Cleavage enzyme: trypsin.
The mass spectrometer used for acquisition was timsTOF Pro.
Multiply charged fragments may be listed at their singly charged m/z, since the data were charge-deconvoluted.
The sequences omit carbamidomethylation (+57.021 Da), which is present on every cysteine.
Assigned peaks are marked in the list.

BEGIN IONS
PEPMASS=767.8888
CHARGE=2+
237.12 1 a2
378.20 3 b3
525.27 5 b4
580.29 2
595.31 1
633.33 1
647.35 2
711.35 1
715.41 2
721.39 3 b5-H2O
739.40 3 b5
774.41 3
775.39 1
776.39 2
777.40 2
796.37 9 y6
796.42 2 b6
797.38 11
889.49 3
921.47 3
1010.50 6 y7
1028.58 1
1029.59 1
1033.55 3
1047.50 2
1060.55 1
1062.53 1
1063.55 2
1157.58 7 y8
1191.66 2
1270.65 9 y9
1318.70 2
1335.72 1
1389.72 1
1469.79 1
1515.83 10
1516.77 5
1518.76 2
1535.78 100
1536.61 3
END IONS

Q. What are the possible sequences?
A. TYLFK(+86.04)GSQYWR [strong, 90%]

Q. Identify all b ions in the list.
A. b3, b4, b5 and b6.

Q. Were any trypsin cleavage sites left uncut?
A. The peptide contains none.

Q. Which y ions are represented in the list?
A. y6, y7, y8 and y9.

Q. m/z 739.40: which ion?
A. Assignment for m/z 739.40: b5, i.e. the first 5 residues (TYLFK), charge 1+.